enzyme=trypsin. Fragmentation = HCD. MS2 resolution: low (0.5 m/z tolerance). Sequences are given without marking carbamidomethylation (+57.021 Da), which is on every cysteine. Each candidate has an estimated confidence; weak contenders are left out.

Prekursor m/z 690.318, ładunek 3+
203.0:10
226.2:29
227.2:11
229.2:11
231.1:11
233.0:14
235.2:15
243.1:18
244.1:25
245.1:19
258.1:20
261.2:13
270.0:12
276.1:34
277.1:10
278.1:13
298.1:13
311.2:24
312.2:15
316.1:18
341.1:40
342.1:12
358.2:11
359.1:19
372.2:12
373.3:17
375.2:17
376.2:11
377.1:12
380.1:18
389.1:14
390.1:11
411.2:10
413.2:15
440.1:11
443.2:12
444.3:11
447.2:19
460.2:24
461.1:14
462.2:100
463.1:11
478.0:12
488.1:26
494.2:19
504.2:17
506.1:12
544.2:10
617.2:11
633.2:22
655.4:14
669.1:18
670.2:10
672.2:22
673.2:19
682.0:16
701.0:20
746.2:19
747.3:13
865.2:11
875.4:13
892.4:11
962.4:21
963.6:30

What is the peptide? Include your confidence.
ENDFYPVNQSEIEEVEK
P(correct): 0.99

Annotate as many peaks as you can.
b2 244.1, y2-18 258.1, y2 276.1, b3-18 341.1, y3-17 358.2, b3 359.1, y3 375.2, y4 504.2, b4 506.1, y5 633.2, b5 669.1, b5 isotope 670.2, y12^2 701.0, y6 746.2, b7 865.2, y7 875.4, y8 962.4